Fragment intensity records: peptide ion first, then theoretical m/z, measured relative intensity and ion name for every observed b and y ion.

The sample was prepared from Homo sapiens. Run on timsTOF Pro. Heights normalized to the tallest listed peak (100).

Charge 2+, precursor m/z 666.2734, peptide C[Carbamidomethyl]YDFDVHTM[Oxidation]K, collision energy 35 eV
324.101 48 b2
395.196 56 y3
439.128 58 b3
532.255 66 y4
586.197 28 b4
631.323 58 y5
701.224 27 b5
746.350 57 y6
800.292 37 b6
893.419 52 y7
937.351 42 b7
1008.445 92 y8
1171.509 100 y9

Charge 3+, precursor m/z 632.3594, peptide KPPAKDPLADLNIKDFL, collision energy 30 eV
226.155 56 b2
367.713 41 b7++
394.245 33 b4
424.255 50 b8++
459.774 100 b9++
517.287 42 b10++
522.292 39 y4
522.340 60 b5
573.830 31 b11++
581.329 35 y10++
629.856 29 y11++
630.851 68 b12++
635.376 39 y5
637.367 35 b6
687.393 30 b13++
734.420 32 b7
749.419 47 y6
751.417 38 y13++
751.440 50 b14++
808.954 47 b15++
835.462 40 y15++
847.504 24 b8
862.503 17 y7
882.488 26 b16++
883.988 61 y16++
977.530 14 y8
1033.568 32 b10
1048.567 34 y9
1146.652 26 b11
1161.651 16 y10

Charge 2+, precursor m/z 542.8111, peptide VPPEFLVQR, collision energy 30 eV
402.246 69 y3
515.330 51 y4
662.398 86 y5
791.441 100 y6
888.494 79 y7
985.547 76 y8

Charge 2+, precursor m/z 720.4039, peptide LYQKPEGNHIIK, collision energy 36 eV
260.197 95 y2
277.155 63 b2
405.213 53 b3
630.361 68 b5
681.404 24 y6
759.404 51 b6
810.447 42 y7
907.500 100 y8
930.468 32 b8
1035.595 39 y9
1067.527 45 b9

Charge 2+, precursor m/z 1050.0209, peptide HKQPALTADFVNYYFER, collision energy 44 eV
266.161 100 b2
304.162 72 y2
394.220 64 b3
776.441 54 b7
891.400 31 y6
990.468 49 y7
1137.536 16 y8
1208.642 51 b11
1323.600 51 y10

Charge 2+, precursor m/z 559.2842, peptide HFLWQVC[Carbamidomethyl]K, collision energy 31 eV
285.135 39 b2
307.143 84 y2
398.219 84 b3
406.212 45 y3
534.270 100 y4
584.298 64 b4
712.357 66 b5
720.350 40 y5
811.425 66 b6
833.434 44 y6
971.456 18 b7
980.502 26 y7

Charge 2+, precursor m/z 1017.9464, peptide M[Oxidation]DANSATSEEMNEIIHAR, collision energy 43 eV
263.070 47 b2
334.107 56 b3
383.215 100 y3
448.150 38 b4
496.299 77 y4
535.182 25 b5
606.219 48 b6
738.426 7 y6
794.299 36 b8
852.469 36 y7
983.509 22 y8
1112.552 23 y9
1183.424 14 b11
1241.594 31 y10
1328.626 34 y11

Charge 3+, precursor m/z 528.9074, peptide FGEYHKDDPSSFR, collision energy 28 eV
297.156 16 y5++
322.187 7 y2
334.140 1 b3
381.682 10 b6++
409.219 11 y3
439.196 16 b7++
476.230 19 y8++
496.251 14 y4
496.709 11 b8++
497.203 10 b4
544.760 23 y9++
545.235 6 b9++
593.304 100 y5
626.291 16 y10++
634.262 9 b5
690.813 6 y11++
708.331 16 y6
719.323 48 y12++
762.357 4 b6
823.358 14 y7
951.453 9 y8
992.411 8 b8
1088.512 1 y9

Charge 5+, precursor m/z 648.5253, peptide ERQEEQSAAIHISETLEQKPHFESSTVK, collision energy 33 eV
246.181 26 y2
286.151 23 b2
336.651 58 b5++
400.680 34 b6++
414.210 31 b3
434.261 30 y4
444.196 57 b7++
467.735 34 y8++
515.233 16 b9++
516.261 59 y9++
521.293 37 y5
543.252 79 b4
580.309 28 y10++
640.305 14 b11++
644.338 41 y11++
650.336 26 y6
672.295 100 b5
696.847 37 b12++
708.859 64 y12++
740.363 31 b13++
765.402 27 y13++
797.404 59 y7
800.353 59 b6
804.884 5 b14++
815.925 35 y14++
855.408 20 b15++
880.447 27 y15++
887.385 5 b7
911.950 17 b16++
923.963 42 y16++
934.463 22 y8
958.422 11 b8
976.471 15 b17++
980.505 15 y17++
1029.460 19 b9
1031.516 30 y9
1049.034 64 y18++
1142.544 15 b10
1153.075 30 b20++
1159.611 23 y10
1348.680 5 y24++

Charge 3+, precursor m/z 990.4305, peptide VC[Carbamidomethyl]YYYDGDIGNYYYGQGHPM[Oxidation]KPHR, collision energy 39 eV
260.106 100 b2
391.211 47 y6++
409.231 41 y3
423.170 99 b3
488.251 58 y8++
552.280 45 y9++
580.791 27 y10++
586.233 38 b4
662.322 40 y11++
743.854 54 y12++
749.296 21 b5
781.414 45 y6
825.386 24 y13++
864.323 23 b6
882.407 58 y14++
910.918 54 y15++
921.345 19 b7
967.460 64 y16++
1024.973 36 y17++
1036.372 23 b8
1053.484 31 y18++
1094.939 30 b18++
1103.553 31 y9
1110.998 31 y19++
1149.456 24 b9
1160.574 15 y10
1192.529 52 y20++
1274.061 32 y21++
1320.520 15 b11
1323.637 15 y11
1355.593 35 y22++